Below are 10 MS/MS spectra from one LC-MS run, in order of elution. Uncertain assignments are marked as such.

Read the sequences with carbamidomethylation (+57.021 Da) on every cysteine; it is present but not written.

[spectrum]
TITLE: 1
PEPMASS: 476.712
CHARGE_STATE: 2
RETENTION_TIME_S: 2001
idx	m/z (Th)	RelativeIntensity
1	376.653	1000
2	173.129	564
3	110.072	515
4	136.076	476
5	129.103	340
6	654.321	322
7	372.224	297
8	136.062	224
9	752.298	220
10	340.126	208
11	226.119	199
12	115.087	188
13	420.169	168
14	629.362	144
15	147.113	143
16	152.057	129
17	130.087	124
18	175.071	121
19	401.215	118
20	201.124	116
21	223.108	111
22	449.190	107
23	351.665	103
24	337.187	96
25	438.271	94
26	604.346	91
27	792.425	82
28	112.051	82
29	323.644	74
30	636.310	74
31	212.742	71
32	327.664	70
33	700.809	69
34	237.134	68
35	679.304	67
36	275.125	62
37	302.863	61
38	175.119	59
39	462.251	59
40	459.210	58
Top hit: SLPSS(+79.97)PER - 0.65 / SLPS(+79.97)SPER - 0.25
Positional isomers that this scan does not fully resolve.
Protein's organism: Homo sapiens
Peak labels for the leading candidate:
y1 +R: 175.119
y3 +PE: 401.215
y6 +PSS(+79.97): 752.298
y6 2+: 376.653
b2 +SL: 201.124
y6-H3PO4: 654.321
y6-H3PO4 2+: 327.664
a2: 173.129

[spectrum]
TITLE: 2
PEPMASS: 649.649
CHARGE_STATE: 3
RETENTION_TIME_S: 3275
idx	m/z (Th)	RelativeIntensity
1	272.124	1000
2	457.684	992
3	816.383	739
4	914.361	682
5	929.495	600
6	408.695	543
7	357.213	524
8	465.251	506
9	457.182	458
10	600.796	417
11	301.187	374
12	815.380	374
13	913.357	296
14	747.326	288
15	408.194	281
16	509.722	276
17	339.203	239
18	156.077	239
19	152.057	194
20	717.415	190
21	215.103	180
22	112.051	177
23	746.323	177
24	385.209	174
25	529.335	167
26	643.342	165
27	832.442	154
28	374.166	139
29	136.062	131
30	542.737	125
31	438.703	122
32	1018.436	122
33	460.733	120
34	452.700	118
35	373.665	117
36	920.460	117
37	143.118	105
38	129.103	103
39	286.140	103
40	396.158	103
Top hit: KSHSS(+79.97)PSLNPDTSPITAK - 0.45 / KS(+79.97)HSSPSLNPDTSPITAK - 0.15 / KSHS(+79.97)SPSLNPDTSPITAK - 0.15 / KSHSSPS(+79.97)LNPDTSPITAK - 0.15
Positional isomers that this scan does not fully resolve.
Protein's organism: Homo sapiens
Peak labels for the leading candidate:
y5: 529.335
y7 +TS: 717.415
y8 +D: 832.442
y9 +P: 929.495
y9 2+: 465.251
b7 2+: 396.158
b8 2+ +L: 452.700
b9 +N: 1018.436
b9 2+: 509.722
y1-H2O: 129.103
y3-H2O: 301.187
b9-H3PO4: 920.460
b9-H3PO4 2+: 460.733
int TSP: 286.140

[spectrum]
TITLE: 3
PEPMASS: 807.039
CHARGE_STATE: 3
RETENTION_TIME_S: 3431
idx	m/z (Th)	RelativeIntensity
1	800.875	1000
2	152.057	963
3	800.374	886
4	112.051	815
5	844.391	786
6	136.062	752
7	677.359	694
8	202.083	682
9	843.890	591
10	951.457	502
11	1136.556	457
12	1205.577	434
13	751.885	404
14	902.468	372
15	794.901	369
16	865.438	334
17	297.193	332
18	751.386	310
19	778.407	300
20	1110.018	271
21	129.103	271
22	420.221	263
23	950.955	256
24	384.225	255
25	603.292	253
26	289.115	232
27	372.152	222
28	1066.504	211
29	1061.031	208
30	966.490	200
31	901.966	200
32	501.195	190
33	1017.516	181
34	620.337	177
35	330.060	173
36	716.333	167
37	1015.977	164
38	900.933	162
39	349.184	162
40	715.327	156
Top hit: SNSTETLSPAKS(+79.97)PSSSTGSIASSR - 0.95
Theoretical neutral mass: 2418.0912 Da
Protein's organism: Homo sapiens
Order not shown by the fragments: S1-N2, T4-E5, T6-L7, P9-A10, K11-S12, P13-S15, S19-I20, S22-R24
Peak labels:
y3 +SSR: 349.184
y4 +A: 420.221
y6 +SI: 620.337
y7 +G: 677.359
y8 +T: 778.407
y9 +S: 865.438
y12 +PSS: 1136.556
y14 2+ +KS(+79.97): 716.333
y16 2+ +PA: 800.374
y17 2+ +S: 843.890
y19 2+ +TL: 950.955
b2 +SN: 202.083
b3 +S: 289.115
y13-H3PO4: 1205.577
y13-H3PO4 2+: 603.292
y16-H3PO4 2+: 751.386
y17-H3PO4 2+: 794.901
y19-H3PO4 2+: 901.966
y20-H3PO4 2+: 966.490
b4-H2O: 372.152
b5-H2O: 501.195
b7-H2O: 715.327
b20-H3PO4 2+: 951.457
int PAK: 297.193
int SPAK: 384.225
y16-H3PO4 2+ isotope: 751.885
y16 2+ isotope: 800.875
y17 2+ isotope: 844.391
y19-H3PO4 2+ isotope: 902.468

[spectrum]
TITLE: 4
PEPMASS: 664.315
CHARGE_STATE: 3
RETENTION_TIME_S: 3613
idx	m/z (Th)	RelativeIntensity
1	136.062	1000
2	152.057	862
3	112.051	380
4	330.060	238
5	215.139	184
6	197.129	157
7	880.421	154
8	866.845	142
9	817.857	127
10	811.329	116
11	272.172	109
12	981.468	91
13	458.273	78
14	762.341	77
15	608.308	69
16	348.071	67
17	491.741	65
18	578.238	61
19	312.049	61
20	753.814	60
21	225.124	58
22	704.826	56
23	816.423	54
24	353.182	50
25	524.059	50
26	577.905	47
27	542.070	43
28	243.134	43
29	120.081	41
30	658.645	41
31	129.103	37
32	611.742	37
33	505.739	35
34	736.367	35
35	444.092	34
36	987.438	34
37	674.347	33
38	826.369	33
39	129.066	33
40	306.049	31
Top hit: KKS(+79.97)PDFNLTGSQSNM(+15.99)LK - 0.90
Theoretical neutral mass: 1989.9231 Da
Protein's organism: Homo sapiens
Order not shown by the fragments: S3-L8, G10-S11, S13-K17
Peak labels:
y5: 608.308
y6 +Q: 736.367
y8 +GS: 880.421
y9 +T: 981.468
b2 2+ +KK: 129.103
b8 2+: 505.739
y8-CH4SO: 816.423
precursor-NH3 3+: 658.645
immonium F: 120.081

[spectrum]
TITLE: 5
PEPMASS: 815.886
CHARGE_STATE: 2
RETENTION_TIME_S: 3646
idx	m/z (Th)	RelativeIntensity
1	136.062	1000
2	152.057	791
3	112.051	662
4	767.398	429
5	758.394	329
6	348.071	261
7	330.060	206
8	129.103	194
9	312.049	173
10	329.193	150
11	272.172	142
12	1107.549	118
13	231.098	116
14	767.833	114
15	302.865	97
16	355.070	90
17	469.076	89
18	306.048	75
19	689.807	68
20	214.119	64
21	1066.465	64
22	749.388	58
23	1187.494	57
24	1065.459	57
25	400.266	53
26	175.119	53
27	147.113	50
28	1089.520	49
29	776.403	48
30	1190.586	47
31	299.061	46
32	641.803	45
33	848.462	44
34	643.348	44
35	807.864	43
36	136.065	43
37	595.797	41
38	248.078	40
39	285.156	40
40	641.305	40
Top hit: TEVS(+79.97)SSIYFHKPR - 0.30 / TEVSSS(+79.97)IYFHKPR - 0.20 / TEVSS(+79.97)SIYFHKPR - 0.20 / TEVSSSIY(+79.97)FHKPR - 0.15 / another sequence or form - 0.15
Positional isomers that this scan does not fully resolve.
Protein's organism: Homo sapiens
Peak labels for the leading candidate:
y1 +R: 175.119
y2 +P: 272.172
y3 +K: 400.266
b2 +TE: 231.098

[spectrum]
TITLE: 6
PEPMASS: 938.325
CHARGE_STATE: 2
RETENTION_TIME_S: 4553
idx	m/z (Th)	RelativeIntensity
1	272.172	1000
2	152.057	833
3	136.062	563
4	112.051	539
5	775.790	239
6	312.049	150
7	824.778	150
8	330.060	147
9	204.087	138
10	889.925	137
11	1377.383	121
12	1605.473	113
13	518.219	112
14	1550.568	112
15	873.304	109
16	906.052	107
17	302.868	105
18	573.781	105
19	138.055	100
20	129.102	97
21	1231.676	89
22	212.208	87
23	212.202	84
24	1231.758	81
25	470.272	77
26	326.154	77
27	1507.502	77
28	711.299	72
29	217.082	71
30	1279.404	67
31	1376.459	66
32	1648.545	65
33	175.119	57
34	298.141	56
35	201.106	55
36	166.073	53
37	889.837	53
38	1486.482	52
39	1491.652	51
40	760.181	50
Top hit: MPPPCS(+79.97)DSCDFDDPR - 0.35 / MPPPCSDS(+79.97)CDFDDPR - 0.25 / another sequence or form - 0.40
Positional isomers that this scan does not fully resolve.
Peak labels for the leading candidate:
y1 +R: 175.119
y2 +P: 272.172
b3 +MPP: 326.154
a2: 201.106

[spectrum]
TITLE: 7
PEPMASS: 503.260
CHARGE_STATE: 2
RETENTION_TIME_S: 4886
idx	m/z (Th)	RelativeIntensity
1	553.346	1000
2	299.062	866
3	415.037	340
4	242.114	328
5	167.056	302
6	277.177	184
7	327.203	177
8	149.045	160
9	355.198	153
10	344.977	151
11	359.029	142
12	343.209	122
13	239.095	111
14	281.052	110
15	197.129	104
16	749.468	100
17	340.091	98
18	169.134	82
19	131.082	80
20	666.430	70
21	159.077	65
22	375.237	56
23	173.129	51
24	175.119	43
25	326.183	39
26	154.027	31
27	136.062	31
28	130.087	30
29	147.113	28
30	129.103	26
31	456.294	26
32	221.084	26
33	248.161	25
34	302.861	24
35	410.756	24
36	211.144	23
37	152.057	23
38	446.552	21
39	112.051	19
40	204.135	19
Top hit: SAT(+79.97)LPLPAR - 0.99
Theoretical neutral mass: 1004.5056 Da
Protein's organism: Homo sapiens
Order not shown by the fragments: S1-A2, P7-A8
Peak labels:
y1 +R: 175.119
y3 +PA: 343.209
y4 +L: 456.294
y5 +P: 553.346
y5 2+: 277.177
y6 +L: 666.430
b2 +SA: 159.077
b3 +T(+79.97): 340.091
y3-NH3: 326.183
y7-H3PO4: 749.468
y7-H3PO4 2+: 375.237
y8-H3PO4 2+: 410.756
b3-H3PO4: 242.114
b4-H3PO4: 355.198
a2: 131.082
int LP: 211.144

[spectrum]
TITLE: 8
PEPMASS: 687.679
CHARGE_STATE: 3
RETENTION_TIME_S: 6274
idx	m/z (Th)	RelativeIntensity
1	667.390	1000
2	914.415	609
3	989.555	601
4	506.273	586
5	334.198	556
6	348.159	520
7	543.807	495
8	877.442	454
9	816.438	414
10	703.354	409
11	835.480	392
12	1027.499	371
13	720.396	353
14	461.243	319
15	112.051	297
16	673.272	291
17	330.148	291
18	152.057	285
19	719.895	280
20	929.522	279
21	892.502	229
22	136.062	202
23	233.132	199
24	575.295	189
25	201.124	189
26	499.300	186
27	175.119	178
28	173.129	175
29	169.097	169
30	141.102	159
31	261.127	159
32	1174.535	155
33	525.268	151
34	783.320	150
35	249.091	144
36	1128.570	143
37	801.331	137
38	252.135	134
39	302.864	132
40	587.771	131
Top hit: TSGPLS(+79.97)PPTGPPGPAPAGPAVR - 0.60 / TS(+79.97)GPLSPPTGPPGPAPAGPAVR - 0.15 / T(+79.97)SGPLSPPTGPPGPAPAGPAVR - 0.10
Positional isomers that this scan does not fully resolve.
Protein's organism: Homo sapiens
Peak labels for the leading candidate:
y1 +R: 175.119
y5: 499.300
y7 +PA: 667.390
y7 2+: 334.198
y9 +PA: 835.480
y10 +G: 892.502
y11 +P: 989.555
y12 2+ +P: 543.807
y16 2+: 719.895
b6-H3PO4: 525.268
b10-H3PO4: 877.442
b13-H3PO4: 1128.570
int GPP: 252.135
y16 2+ isotope: 720.396

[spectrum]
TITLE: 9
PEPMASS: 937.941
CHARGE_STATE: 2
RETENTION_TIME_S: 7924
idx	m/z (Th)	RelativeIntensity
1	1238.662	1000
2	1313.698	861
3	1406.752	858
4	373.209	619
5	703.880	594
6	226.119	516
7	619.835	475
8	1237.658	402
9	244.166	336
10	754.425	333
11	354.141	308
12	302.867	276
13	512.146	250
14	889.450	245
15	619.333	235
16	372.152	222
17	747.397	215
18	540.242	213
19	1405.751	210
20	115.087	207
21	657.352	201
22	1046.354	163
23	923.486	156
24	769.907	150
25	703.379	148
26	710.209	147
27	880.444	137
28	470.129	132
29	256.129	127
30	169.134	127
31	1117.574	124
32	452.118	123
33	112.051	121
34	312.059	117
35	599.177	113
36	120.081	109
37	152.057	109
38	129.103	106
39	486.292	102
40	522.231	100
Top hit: S(+79.97)GSASPAPGDTLPWNLPK - 0.45 / SGS(+79.97)ASPAPGDTLPWNLPK - 0.35 / SGSAS(+79.97)PAPGDTLPWNLPK - 0.10
Positional isomers that this scan does not fully resolve.
Protein's organism: Homo sapiens
Peak labels for the leading candidate:
y2 +PK: 244.166
y6: 754.425
y11: 1237.658
y11 2+: 619.333
y13 +PA: 1405.751
y13 2+: 703.379
b3 +S(+79.97)GS: 312.059
b5 +AS: 470.129
y1-H2O: 129.103
b5-H3PO4: 372.152
b5-H2O: 452.118
b7-H3PO4: 540.242
int APG: 226.119
int ASP: 256.129

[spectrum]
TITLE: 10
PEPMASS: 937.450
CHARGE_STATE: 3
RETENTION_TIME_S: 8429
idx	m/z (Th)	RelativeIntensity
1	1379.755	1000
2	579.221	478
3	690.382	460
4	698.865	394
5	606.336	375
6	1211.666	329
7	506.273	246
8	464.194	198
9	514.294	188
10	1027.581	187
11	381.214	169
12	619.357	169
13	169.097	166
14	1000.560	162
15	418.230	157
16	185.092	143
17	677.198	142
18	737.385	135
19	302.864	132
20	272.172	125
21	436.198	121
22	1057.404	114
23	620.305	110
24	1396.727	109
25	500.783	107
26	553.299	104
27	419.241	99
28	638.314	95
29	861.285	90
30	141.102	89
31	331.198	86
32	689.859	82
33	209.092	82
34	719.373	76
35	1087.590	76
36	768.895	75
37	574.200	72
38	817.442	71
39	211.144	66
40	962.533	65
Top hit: (-17.03)-QPS(+79.97)WDPSPVSSTVPAPSPLSAAAVSPSK - 0.90
Theoretical neutral mass: 2809.3212 Da
Protein's organism: Homo sapiens
Order not shown by the fragments: Q1-P2, S3-D5, P6-S7, P8-V9, S10-V13, P14-A15, P16-S17, P18-L19, S20-V24, P26-K28
Peak labels:
y3 +PSK: 331.198
y4 +S: 418.230
y9: 817.442
y11 +PL: 1027.581
y11 2+: 514.294
y13 +PS: 1211.666
y13 2+: 606.336
y15 +PA: 1379.755
y15 2+: 690.382
b2 +(-17.03)-QP: 209.092
b5 +S(+79.97)WD: 677.198
b7 +PS: 861.285
b9 +PV: 1057.404
b4-H3PO4: 464.194
b5-H3PO4: 579.221
int PA-CO: 141.102
int PA: 169.097
int PS: 185.092
int PL: 211.144
int PSPV: 381.214
int PSPLSA: 553.299

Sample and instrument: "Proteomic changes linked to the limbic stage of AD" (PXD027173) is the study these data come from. This sample is of Homo sapiens origin. Sample details: material: brain tissue, entorhinal cortex; clinical group: Alzheimer's disease (Braak stage III-IV); extract: Fe(III)-IMAC phosphopeptide enrichment. Enzyme used for proteolysis: trypsin. The instrument in this experiment was Q Exactive HF; ions were fragmented by HCD.